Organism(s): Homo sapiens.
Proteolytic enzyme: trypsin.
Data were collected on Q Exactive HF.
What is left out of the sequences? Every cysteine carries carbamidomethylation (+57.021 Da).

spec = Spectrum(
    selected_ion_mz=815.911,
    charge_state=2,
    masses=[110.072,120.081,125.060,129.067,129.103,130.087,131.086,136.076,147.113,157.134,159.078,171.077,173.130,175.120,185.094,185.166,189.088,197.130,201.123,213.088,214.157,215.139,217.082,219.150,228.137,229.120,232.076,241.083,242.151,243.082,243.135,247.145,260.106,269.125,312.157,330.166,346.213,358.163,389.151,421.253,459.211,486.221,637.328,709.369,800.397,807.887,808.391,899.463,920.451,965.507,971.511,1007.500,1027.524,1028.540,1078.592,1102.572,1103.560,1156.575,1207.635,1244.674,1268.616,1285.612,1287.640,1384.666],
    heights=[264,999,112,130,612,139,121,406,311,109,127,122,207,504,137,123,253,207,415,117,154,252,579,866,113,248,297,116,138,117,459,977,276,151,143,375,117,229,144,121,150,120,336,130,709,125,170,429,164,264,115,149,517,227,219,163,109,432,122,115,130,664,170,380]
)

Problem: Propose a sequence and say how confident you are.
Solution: VFVEEQVYSEFVR
Confidence in the match: 99%

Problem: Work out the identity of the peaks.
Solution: [(120.081, "Imm-F"), (136.076, "Imm-Y"), (175.120, "y1"), (189.088, "int(SE-28)"), (201.123, "int(VE-28)"), (217.082, "int(SE)"), (219.150, "a2"), (228.137, "int(QV)"), (229.120, "int(VE)"), (247.145, "b2"), (346.213, "b3"), (358.163, "int(VEE)"), (421.253, "y3"), (486.221, "int(VEEQ)"), (637.328, "y5"), (800.397, "y6"), (899.463, "y7"), (1027.524, "y8"), (1156.575, "y9"), (1285.612, "y10"), (1384.666, "y11")]

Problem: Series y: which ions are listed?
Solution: y1, y3, y5, y6, y7, y8, y9, y10 and y11.

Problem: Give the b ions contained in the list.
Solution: b2 and b3.

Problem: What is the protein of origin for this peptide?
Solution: Retinaldehyde dehydrogenase 3 (ALDH1A3, P47895), residues 320 to 332.

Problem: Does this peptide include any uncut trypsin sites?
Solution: There are none.